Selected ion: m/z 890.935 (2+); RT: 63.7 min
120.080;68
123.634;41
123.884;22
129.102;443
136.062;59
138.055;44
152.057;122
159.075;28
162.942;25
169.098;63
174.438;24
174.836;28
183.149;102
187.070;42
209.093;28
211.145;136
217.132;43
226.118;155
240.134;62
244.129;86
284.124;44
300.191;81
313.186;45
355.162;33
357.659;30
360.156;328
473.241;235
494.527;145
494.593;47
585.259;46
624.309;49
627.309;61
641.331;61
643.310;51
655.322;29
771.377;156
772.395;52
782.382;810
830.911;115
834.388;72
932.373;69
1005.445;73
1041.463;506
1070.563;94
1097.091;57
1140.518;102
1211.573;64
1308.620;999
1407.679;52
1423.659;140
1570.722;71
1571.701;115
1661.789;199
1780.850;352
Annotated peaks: 782.382 [y6]; 1041.463 [y9]; 1140.518 [y10]; 1211.573 [y11]; 1308.620 [y12]; 1423.659 [y13]; 1570.722 [y14]; 834.388 [y15^2+]; 211.145 [b2]; 473.241 [b4]; 641.331 [b6]; 183.149 [a2]; 1780.850 [precursor]; 169.098 [int PA]; 226.118 [int VGS-H2O]; 244.129 [int VGS]; 284.124 [int DPA]; 360.156 [int PFD]; 120.080 [immonium F]
Peptide candidates:
  LPFDPAVGSDPEFARY 99%
Elemental formula: C83H117N19O25 | Calculated mass: 1779.8468 Da | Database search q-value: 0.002 | Protein match: Granule associated Rac and RHOG effector protein 1 (GARRE1, O15063) | Position in protein: 835-850 | Organism: Homo sapiens | Residues the ladder does not order: G8-D10, P11-Y16

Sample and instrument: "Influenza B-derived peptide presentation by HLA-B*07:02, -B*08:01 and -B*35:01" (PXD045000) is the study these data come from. Sample from Homo sapiens. Recorded for this sample: strain: C1R.B*35:01; material: B-lymphoblastoid cells; genotype: transfected with HLA-B*35:01; treatment: uninfected; extract: HLA class I peptides immunopurified with W6/32 antibody; fraction: pool 8. Sample preparation did not include digestion with a protease. The spectra were recorded on Q Exactive.